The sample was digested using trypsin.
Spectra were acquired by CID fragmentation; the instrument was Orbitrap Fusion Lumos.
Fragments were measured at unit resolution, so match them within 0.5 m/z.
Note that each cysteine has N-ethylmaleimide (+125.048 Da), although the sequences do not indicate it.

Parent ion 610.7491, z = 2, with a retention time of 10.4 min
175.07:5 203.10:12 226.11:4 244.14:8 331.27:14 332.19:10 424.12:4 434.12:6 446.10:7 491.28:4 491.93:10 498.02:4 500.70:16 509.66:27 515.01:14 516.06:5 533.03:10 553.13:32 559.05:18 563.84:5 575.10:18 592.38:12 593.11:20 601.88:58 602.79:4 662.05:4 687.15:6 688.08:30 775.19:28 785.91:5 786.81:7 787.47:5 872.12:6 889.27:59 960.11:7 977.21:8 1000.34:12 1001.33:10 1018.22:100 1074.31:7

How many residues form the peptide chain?
Residues: 10.

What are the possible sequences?
AMENSECSPK (99%)

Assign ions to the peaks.
244.14 y2
331.27 y3
559.05 y4
688.08 y5
775.19 y6
889.27 y7
1018.22 y8
509.66 y8^2+
575.10 y9^2+
203.10 b2
446.10 b4
533.03 b5
662.05 b6
977.21 b8
1074.31 b9
226.11 y2-H2O
1000.34 y8-H2O
500.70 y8-H2O^2+
515.01 b5-H2O
960.11 b8-NH3
175.07 a2
601.88 p-H2O^2+

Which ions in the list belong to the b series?
b2, b4, b5, b6, b8 and b9.

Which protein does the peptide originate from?
Colipase (Clps, Q9CQC2), residues 61 to 70.

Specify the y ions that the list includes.
y2, y3, y4, y5, y6, y7, y8 and y9.

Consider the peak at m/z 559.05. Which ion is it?
m/z: 559.05 | Ion: y4 | Description: the last 4 residues (CSPK), charge 1+